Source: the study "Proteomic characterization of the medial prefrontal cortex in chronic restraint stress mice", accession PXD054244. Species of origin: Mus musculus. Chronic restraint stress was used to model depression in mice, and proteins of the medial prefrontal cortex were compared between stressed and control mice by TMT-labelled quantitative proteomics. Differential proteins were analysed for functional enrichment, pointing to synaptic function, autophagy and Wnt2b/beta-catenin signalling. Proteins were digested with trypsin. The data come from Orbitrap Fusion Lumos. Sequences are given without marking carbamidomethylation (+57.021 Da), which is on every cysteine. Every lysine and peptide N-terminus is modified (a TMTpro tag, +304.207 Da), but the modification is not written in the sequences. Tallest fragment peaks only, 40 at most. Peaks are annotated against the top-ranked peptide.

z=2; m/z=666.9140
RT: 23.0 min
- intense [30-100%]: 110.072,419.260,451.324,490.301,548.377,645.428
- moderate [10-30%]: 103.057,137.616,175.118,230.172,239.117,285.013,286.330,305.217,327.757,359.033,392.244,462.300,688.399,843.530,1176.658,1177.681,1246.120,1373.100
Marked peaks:
- 451.324: y1 +K
- 548.377: y2 +P
- 645.428: y3 +P
- 843.530: y5 +PT
- 419.260: b1 +N
- 490.301: b2 +A
- 688.399: b4 +PT
- 462.300: a2
- 305.217: cleaved tag
Best hit: NAPTPPK
Reliability: probable, 95%
PTMs: only the fixed ones | Calculated mass: 1331.8058 Da | Cleavages seen: 5 of 6 | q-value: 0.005 | Protein: Tyrosine-protein kinase ABL2 (Abl2, Q4JIM5) | Residues: 662-668